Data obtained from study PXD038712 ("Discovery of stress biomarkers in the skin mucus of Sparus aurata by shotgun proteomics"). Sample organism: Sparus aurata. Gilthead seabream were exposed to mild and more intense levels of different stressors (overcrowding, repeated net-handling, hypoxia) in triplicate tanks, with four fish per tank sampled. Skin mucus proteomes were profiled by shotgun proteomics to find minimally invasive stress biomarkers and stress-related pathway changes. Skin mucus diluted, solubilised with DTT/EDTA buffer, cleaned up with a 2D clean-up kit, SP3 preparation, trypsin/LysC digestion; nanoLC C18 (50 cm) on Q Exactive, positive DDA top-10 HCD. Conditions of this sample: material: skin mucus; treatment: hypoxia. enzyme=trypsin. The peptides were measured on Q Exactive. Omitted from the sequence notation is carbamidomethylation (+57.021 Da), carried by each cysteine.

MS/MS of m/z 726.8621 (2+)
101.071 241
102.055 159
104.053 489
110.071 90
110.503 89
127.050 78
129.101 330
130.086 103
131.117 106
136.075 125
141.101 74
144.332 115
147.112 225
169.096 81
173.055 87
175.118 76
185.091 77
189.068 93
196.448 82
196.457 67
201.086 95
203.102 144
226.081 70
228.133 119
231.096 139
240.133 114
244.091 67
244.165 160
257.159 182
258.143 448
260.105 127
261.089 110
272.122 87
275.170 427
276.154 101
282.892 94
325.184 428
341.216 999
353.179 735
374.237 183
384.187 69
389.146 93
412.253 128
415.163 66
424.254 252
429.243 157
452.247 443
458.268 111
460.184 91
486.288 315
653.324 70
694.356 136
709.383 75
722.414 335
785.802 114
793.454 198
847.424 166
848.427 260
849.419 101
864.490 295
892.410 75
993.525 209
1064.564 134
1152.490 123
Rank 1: AGMEAEAAPAAAAPPK
Confidence: 0.99
Next best: nothing close
Modifications: none | Theoretical neutral mass: 1451.7079 Da | Error: +1.2 ppm | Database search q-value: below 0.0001 | From protein: Chromosome 11 open reading frame 98 (C11orf98, A0A671WU26) | Observed mass: 1451.710 Da | Order taken from the database: A1-M3, P9-A12
Assignments:
147.112	y1
244.165	y2
341.216	y3
412.253	y4
722.414	y8
793.454	y9
864.490	y10
993.525	y11
1064.564	y12
260.105	b3
389.146	b4
460.184	b5
129.101	y1-H2O
130.086	y1-NH3
101.071	a2
240.133	internal-AAP
272.122	internal-AEA
102.055	Imm-E
104.053	Imm-M